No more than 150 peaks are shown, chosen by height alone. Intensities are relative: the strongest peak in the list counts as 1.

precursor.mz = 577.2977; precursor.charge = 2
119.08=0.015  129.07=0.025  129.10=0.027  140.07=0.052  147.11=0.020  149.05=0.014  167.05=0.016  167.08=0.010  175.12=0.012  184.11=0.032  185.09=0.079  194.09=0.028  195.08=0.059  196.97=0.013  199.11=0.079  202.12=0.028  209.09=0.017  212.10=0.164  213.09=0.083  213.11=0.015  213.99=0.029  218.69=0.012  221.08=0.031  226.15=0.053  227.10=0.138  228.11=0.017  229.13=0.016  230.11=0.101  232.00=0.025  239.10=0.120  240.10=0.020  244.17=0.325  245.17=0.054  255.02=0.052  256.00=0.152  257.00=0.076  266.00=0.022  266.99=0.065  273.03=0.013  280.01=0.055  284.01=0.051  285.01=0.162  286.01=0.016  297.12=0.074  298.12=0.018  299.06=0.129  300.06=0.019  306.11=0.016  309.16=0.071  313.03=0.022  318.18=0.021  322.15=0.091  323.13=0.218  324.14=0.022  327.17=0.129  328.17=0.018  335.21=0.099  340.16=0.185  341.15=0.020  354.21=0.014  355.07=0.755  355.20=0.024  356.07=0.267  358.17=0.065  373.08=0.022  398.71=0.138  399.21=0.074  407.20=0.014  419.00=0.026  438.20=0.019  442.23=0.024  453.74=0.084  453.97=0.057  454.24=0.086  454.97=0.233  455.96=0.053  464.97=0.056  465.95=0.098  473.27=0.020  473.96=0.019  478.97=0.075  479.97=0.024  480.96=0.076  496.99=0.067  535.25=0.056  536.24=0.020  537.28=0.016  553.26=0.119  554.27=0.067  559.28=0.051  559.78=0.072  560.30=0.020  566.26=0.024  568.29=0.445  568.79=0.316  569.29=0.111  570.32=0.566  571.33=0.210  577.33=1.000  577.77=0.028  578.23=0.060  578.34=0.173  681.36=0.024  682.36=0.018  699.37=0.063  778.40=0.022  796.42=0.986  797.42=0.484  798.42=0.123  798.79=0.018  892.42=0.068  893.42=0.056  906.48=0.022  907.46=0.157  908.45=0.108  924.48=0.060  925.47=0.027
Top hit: QTQPEPTQPK 0.99
Theoretical neutral mass: 1152.5775 Da
Explained intensity: 49%
Backbone bonds with an ion: 7 of 9
Source protein: Protein STPG3 (STPG3, Q8N7X2)
Protein positions: 30-39
Peak annotations:
mz,ion
129.10,y1-H2O
147.11,y1
199.11,int PT
202.12,a2
209.09,int PE-H2O
212.10,b2-H2O
213.09,b2-NH3
213.11,b2-H2O iso1
226.15,y2-H2O
227.10,int PE
228.11,int PE iso1
230.11,b2
244.17,y2
245.17,y2 iso1
309.16,int TQP-H2O
327.17,int TQP
328.17,int TQP iso1
340.16,b3-H2O
354.21,y3-H2O
355.20,y3-NH3
358.17,b3
398.71,y7(2+)
399.21,y7(2+) iso1
438.20,b4-NH3
453.74,y8-H2O(2+)
454.24,y8-H2O(2+) iso1
473.27,y4
568.29,p-H2O(2+)
568.79,p-H2O(2+) iso1
570.32,y5
571.33,y5 iso1
681.36,y6-H2O
682.36,y6-H2O iso1
699.37,y6
778.40,y7-H2O
796.42,y7
797.42,y7 iso1
798.42,y7 iso2
892.42,b8-H2O
893.42,b8-H2O iso1
907.46,y8-NH3
924.48,y8

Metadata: The sample was obtained from Homo sapiens. For digestion, trypsin was used. Spectra were acquired by HCD fragmentation.